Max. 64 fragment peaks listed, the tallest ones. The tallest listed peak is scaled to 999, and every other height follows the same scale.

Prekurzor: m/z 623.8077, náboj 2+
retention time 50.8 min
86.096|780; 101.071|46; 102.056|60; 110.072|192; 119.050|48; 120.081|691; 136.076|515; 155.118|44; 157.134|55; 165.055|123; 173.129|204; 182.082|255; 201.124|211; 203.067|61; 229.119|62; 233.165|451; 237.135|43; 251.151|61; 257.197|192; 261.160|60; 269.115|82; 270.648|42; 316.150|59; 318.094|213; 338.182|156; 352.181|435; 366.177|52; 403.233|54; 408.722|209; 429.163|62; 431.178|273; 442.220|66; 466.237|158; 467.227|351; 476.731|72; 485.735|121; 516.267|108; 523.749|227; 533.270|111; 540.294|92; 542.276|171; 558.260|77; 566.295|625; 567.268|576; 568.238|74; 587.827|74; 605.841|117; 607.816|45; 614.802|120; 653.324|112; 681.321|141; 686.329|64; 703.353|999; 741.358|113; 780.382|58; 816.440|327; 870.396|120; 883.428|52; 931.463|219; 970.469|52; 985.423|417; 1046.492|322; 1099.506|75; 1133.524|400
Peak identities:
imm(L/I): 86.10
imm(E): 102.06
imm(H): 110.07
imm(Y): 136.08
a2: 173.13
y1: 182.08
b2: 201.12
int. SD: 203.07
int. DL: 229.12
int. HV: 237.14
int. LH: 251.15
b3: 316.15
int. SDD: 318.09
y2: 338.18
y5^2: 352.18
int. DLH: 366.18
y6^2: 408.72
b4: 431.18
y7^2: 466.24
y3: 467.23
y8^2: 523.75
b9^2: 533.27
y9-H2O^2: 558.26
y4: 566.30
y9^2: 567.27
precursor-H2O^2: 614.80
a6: 653.32
b6: 681.32
y5-NH3: 686.33
y5: 703.35
b7: 780.38
y6: 816.44
y7: 931.46
y8: 1046.49
y9: 1133.52
Proposed peptide: LSDDLHVERY
Confidence: 99%
Mods: none; Formula: C54H83N15O19; Precursor mass error: +1.5 ppm; Bonds covered: 9 of 9; Taxon: Homo sapiens; Measured neutral mass: 1245.601 Da

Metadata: Material from Homo sapiens was analysed. Conditions of this sample: extract: MHC class I immunoprecipitated peptides. A protease was not used on the sample before the peptides were measured. Data acquired on orbitrap.